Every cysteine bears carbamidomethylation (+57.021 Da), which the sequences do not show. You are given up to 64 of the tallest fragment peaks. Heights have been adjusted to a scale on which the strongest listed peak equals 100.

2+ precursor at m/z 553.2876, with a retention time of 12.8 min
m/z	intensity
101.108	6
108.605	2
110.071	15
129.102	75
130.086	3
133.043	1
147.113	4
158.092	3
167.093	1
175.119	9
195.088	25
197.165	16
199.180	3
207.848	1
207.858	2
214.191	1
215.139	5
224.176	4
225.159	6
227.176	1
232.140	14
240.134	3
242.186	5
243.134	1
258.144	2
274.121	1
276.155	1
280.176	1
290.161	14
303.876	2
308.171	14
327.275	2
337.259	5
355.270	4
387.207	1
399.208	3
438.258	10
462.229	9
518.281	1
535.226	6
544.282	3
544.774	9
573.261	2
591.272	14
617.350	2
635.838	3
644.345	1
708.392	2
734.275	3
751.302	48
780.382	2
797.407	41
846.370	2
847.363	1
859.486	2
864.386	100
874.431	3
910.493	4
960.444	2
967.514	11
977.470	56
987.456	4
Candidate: KLLCETEGR
How sure: very strong, 99%
Not ruled out: n/a
Elemental formula: C45H80N14O16S
Theoretical neutral mass: 1104.5597 Da
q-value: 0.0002
Species: Homo sapiens
Residues the ladder does not order: T6-E7
Annotated peaks: 101.108: a1; 133.043: imm C(cam); 158.092: y1-NH3; 175.119: y1; 199.180: int. LL-CO; 214.191: a2; 224.176: b2-H2O; 225.159: b2-NH3; 227.176: int. LL; 232.140: y2; 242.186: b2; 274.121: int. LC; 327.275: a3; 337.259: b3-H2O; 355.270: b3; 387.207: int. LLC; 462.229: y4; 544.282: p-H2O(2+); 544.774: p-NH3(2+); 573.261: y5-H2O; 591.272: y5; 644.345: b5; 734.275: y6-NH3; 751.302: y6; 846.370: y7-H2O; 847.363: y7-NH3; 864.386: y7; 874.431: b7; 960.444: y8-NH3; 977.470: y8

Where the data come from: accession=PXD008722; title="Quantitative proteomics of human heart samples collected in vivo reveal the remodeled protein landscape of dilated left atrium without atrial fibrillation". Organism of origin: Homo sapiens. Recorded for this sample: material: right atrium biopsy; clinical group: mitral valve regurgitation; fraction: 1. The protease here was trypsin. Acquisition: HCD on Q Exactive.